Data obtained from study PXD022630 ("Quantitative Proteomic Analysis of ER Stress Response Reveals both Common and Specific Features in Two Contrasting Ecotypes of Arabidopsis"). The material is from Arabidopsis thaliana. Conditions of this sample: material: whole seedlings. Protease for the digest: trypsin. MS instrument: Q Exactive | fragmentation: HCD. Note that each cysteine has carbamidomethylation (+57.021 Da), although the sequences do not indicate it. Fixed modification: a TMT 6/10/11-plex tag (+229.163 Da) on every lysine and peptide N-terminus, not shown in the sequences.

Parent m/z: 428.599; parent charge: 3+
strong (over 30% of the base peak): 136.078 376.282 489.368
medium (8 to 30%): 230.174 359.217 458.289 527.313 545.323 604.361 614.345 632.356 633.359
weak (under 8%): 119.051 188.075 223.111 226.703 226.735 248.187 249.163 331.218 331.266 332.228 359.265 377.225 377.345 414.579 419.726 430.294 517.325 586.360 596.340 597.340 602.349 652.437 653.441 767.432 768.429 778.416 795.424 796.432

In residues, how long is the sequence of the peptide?
7 residues long.

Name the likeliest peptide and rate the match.
EVSSYLK
Match probability: 99%

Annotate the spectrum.
376.282 y1 | 489.368 y2 | 652.437 y3 | 359.217 b1 | 458.289 b2 | 545.323 b3 | 632.356 b4 | 795.424 b5 | 527.313 b3-H2O | 614.345 b4-H2O | 430.294 a2 | 517.325 a3 | 604.361 a4 | 767.432 a5 | 136.078 immonium Y | 230.174 whole tag